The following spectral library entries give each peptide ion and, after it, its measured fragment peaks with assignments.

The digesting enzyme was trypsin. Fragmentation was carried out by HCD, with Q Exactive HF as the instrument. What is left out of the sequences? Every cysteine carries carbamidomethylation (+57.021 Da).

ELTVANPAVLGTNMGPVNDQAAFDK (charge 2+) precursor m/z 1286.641
m/z 145.079 I 10
m/z 169.097 I 11 (int. PA)
m/z 186.195 I 10
m/z 242.758 I 10
m/z 268.167 I 25 (int. PAV)
m/z 283.140 I 13 (int. ANP)
m/z 308.160 I 19
m/z 326.171 I 39 (b3-H2O)
m/z 344.183 I 33 (b3)
m/z 382.206 I 17 (int. VANP)
m/z 388.706 I 12
m/z 401.205 I 12
m/z 409.207 I 22 (y3)
m/z 416.724 I 12
m/z 425.241 I 45 (b4-H2O)
m/z 468.285 I 13
m/z 480.244 I 23 (y4)
m/z 496.278 I 33 (b5-H2O)
m/z 514.296 I 12 (b5)
m/z 519.192 I 15
m/z 551.285 I 16 (y5)
m/z 593.298 I 20
m/z 611.312 I 20 (b6-NH3)
m/z 628.338 I 22 (b6)
m/z 679.338 I 23 (y6)
m/z 778.407 I 15 (b8-H2O)
m/z 779.399 I 13 (b8-NH3)
m/z 794.369 I 26 (y7)
m/z 822.386 I 17
m/z 908.415 I 51 (y8)
m/z 1104.535 I 37 (y10)
m/z 1161.557 I 100 (y11)
m/z 1292.598 I 38 (y12)
m/z 1390.591 I 14
m/z 1406.658 I 27 (y13)
m/z 1507.686 I 18 (y14)
m/z 1508.667 I 15
m/z 1564.710 I 89 (y15)
m/z 1661.779 I 13
m/z 1677.789 I 70 (y16)
m/z 1776.850 I 16 (y17)
m/z 1944.932 I 39 (y19)
m/z 1945.941 I 54 (y19 isotope)
Probability correct: 0.99

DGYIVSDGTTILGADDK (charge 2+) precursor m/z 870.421
m/z 136.066 I 7
m/z 136.076 I 100 (immonium Y)
m/z 147.113 I 4 (y1)
m/z 150.518 I 3
m/z 156.529 I 3
m/z 185.164 I 7 (int. IV-CO)
m/z 198.889 I 3
m/z 213.160 I 4 (int. IV)
m/z 249.160 I 6
m/z 262.140 I 11 (y2)
m/z 291.098 I 4
m/z 308.124 I 7 (a3)
m/z 336.118 I 91 (b3)
m/z 377.165 I 8 (y3)
m/z 390.163 I 4
m/z 421.208 I 6 (a4)
m/z 448.203 I 5 (y4)
m/z 449.203 I 17 (b4)
m/z 505.226 I 30 (y5)
m/z 618.309 I 31 (y6)
m/z 638.312 I 5
m/z 656.328 I 6
m/z 731.396 I 10 (y7)
m/z 832.432 I 7 (y8)
m/z 990.507 I 19 (y10)
m/z 1105.537 I 13 (y11)
m/z 1174.535 I 5
m/z 1192.568 I 42 (y12)
m/z 1291.641 I 28 (y13)
m/z 1292.628 I 22 (b13)
m/z 1405.737 I 4
Probability correct: 0.99

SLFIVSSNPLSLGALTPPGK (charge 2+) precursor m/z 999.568
m/z 120.081 I 15 (immonium F)
m/z 147.113 I 2 (y1)
m/z 173.128 I 6 (a2)
m/z 195.112 I 2 (int. PP)
m/z 199.107 I 2 (int. TP)
m/z 201.123 I 18 (b2)
m/z 201.997 I 2
m/z 214.118 I 3
m/z 229.119 I 6
m/z 233.165 I 6 (int. LF-CO)
m/z 251.903 I 2
m/z 261.160 I 8 (int. LF)
m/z 270.145 I 8
m/z 298.175 I 2 (int. PLS)
m/z 301.188 I 14 (y3)
m/z 303.170 I 7
m/z 315.136 I 3
m/z 342.178 I 7
m/z 348.192 I 49 (b3)
m/z 357.179 I 2
m/z 360.159 I 14
m/z 360.229 I 3 (int. FIV)
m/z 380.231 I 8 (y4-H2O)
m/z 385.223 I 2
m/z 398.240 I 100 (y4)
m/z 412.217 I 3 (int. SNPL)
m/z 431.198 I 15
m/z 433.279 I 5 (a4)
m/z 435.222 I 3
m/z 443.268 I 4 (b4-H2O)
m/z 447.261 I 5 (int. FIVS)
m/z 461.276 I 16 (b4)
m/z 499.287 I 14 (y5)
m/z 539.321 I 3 (int. PLSLGA)
m/z 542.336 I 5 (b5-H2O)
m/z 560.345 I 8 (b5)
m/z 612.371 I 3 (y6)
m/z 647.384 I 3
m/z 681.353 I 2
m/z 740.430 I 15 (y8)
m/z 753.452 I 7
m/z 796.361 I 4
m/z 853.511 I 7 (y9)
m/z 911.403 I 3
m/z 940.547 I 10 (y10)
m/z 941.533 I 4
m/z 1023.534 I 4
m/z 1041.526 I 3
m/z 1132.683 I 3
m/z 1150.683 I 25 (y12)
m/z 1171.558 I 5
m/z 1264.726 I 7 (y13)
m/z 1270.598 I 3
m/z 1351.763 I 6 (y14)
m/z 1352.742 I 3
m/z 1438.796 I 14 (y15)
m/z 1467.723 I 29
m/z 1468.718 I 35
m/z 1469.741 I 14
m/z 1537.849 I 6 (y16)
m/z 1541.724 I 3
m/z 1542.751 I 4
m/z 1551.374 I 3
m/z 1655.851 I 3
Probability correct: 0.99

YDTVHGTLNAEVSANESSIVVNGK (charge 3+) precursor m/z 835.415
m/z 129.102 I 15 (y1-H2O)
m/z 136.075 I 22 (immonium Y)
m/z 147.112 I 14 (y1)
m/z 159.076 I 9 (int. GT)
m/z 201.087 I 11 (int. AE)
m/z 201.124 I 8 (int. TV)
m/z 204.134 I 27 (y2)
m/z 244.094 I 12 (int. NE)
m/z 279.097 I 8 (b2)
m/z 283.141 I 8
m/z 301.151 I 16 (y3-NH3)
m/z 315.130 I 11 (int. NAE)
m/z 318.177 I 60 (y3)
m/z 360.172 I 8
m/z 363.187 I 10
m/z 387.223 I 9 (int. SSIV)
m/z 400.221 I 14 (y4-NH3)
m/z 402.161 I 8 (int. SANE)
m/z 417.246 I 52 (y4)
m/z 474.211 I 10
m/z 477.233 I 10
m/z 492.727 I 9 (b9-NH3++)
m/z 496.199 I 8
m/z 497.194 I 9
m/z 501.235 I 17 (b9++)
m/z 503.245 I 9
m/z 516.316 I 56 (y5)
m/z 517.313 I 14
m/z 522.760 I 8
m/z 523.259 I 13
m/z 536.758 I 19 (b10++)
m/z 588.277 I 8 (a5)
m/z 592.768 I 15 (b11-NH3++)
m/z 601.277 I 13 (b11++)
m/z 601.783 I 15 (b11++ isotope)
m/z 616.277 I 9 (b5)
m/z 629.400 I 19 (y6)
m/z 673.292 I 8 (b6)
m/z 685.326 I 9 (b13-H2O++)
m/z 685.822 I 9 (b13-NH3++)
m/z 694.342 I 9
m/z 716.435 I 24 (y7)
m/z 723.349 I 14
m/z 774.343 I 15 (b7)
m/z 794.426 I 10
m/z 803.464 I 73 (y8)
m/z 869.418 I 10 (b8-H2O)
m/z 887.432 I 27 (b8)
m/z 914.496 I 10 (y9-H2O)
m/z 923.454 I 9
m/z 932.508 I 23 (y9)
m/z 1001.462 I 33 (b9)
m/z 1029.527 I 10 (y10-NH3)
m/z 1046.547 I 42 (y10)
m/z 1072.507 I 61 (b10)
m/z 1117.581 I 25 (y11)
m/z 1173.561 I 12 (a11)
m/z 1184.525 I 11 (b11-NH3)
m/z 1187.594 I 15 (y12-NH3)
m/z 1201.553 I 100 (b11)
m/z 1204.608 I 42 (y12)
m/z 1230.614 I 9
m/z 1300.619 I 30 (b12)
m/z 1303.665 I 8
Probability correct: 0.99

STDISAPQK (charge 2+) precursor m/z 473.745
m/z 129.102 I 22 (y1-H2O)
m/z 130.087 I 12 (y1-NH3)
m/z 143.082 I 24
m/z 147.113 I 36 (y1)
m/z 158.092 I 6
m/z 161.092 I 32 (a2)
m/z 171.076 I 27 (b2-H2O)
m/z 175.118 I 10
m/z 181.060 I 3
m/z 189.087 I 23 (b2)
m/z 198.122 I 4 (int. PQ-CO)
m/z 199.070 I 4 (int. TD-H2O)
m/z 201.086 I 4
m/z 201.123 I 22 (int. IS)
m/z 214.119 I 12
m/z 215.102 I 4
m/z 217.082 I 6 (int. TD)
m/z 226.084 I 11
m/z 226.119 I 34 (int. PQ)
m/z 228.134 I 4
m/z 228.171 I 3
m/z 229.118 I 24 (int. DI)
m/z 242.186 I 6
m/z 244.092 I 5
m/z 244.130 I 4
m/z 246.181 I 17
m/z 252.097 I 7
m/z 257.161 I 4 (y2-H2O)
m/z 258.006 I 3
m/z 258.144 I 4 (y2-NH3)
m/z 260.197 I 43
m/z 262.152 I 17
m/z 269.124 I 3
m/z 275.171 I 5 (y2)
m/z 286.103 I 32 (b3-H2O)
m/z 297.119 I 8
m/z 298.139 I 3
m/z 304.114 I 24 (b3)
m/z 328.186 I 5
m/z 337.187 I 8
m/z 354.214 I 8 (y3-H2O)
m/z 355.200 I 4 (y3-NH3)
m/z 357.213 I 3
m/z 359.264 I 3
m/z 369.177 I 3
m/z 372.224 I 100 (y3)
m/z 373.184 I 4
m/z 374.240 I 3
m/z 375.224 I 4
m/z 381.138 I 3
m/z 389.203 I 3
m/z 391.193 I 12
m/z 398.172 I 2
m/z 443.263 I 17 (y4)
m/z 457.277 I 7
m/z 504.278 I 30
m/z 530.292 I 45 (y5)
m/z 615.315 I 6
m/z 633.323 I 9
m/z 643.375 I 29 (y6)
m/z 704.357 I 15
m/z 740.394 I 3 (y7-H2O)
m/z 758.404 I 49 (y7)
m/z 775.362 I 3
Probability correct: 0.99

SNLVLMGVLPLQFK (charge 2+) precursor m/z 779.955
m/z 160.739 I 5
m/z 174.087 I 7 (a2)
m/z 185.054 I 6 (b2-NH3)
m/z 190.445 I 5
m/z 202.082 I 80 (b2)
m/z 211.145 I 5 (int. LP)
m/z 213.159 I 7 (int. LV)
m/z 270.145 I 9
m/z 273.134 I 5
m/z 287.171 I 11 (a3)
m/z 288.140 I 9 (int. MGV)
m/z 294.182 I 9 (y2)
m/z 297.156 I 5 (b3-H2O)
m/z 315.165 I 87 (b3)
m/z 339.204 I 25 (int. PLQ)
m/z 369.215 I 9
m/z 386.240 I 7 (a4)
m/z 404.230 I 9 (y3-H2O)
m/z 405.212 I 5 (y3-NH3)
m/z 414.235 I 26 (b4)
m/z 422.240 I 12 (y3)
m/z 632.375 I 100 (y5)
m/z 739.414 I 6
m/z 745.462 I 29 (y6)
m/z 844.531 I 7 (y7)
m/z 865.277 I 6
m/z 901.551 I 31 (y8)
m/z 1032.595 I 29 (y9)
m/z 1145.682 I 30 (y10)
m/z 1245.756 I 9
Probability correct: 0.99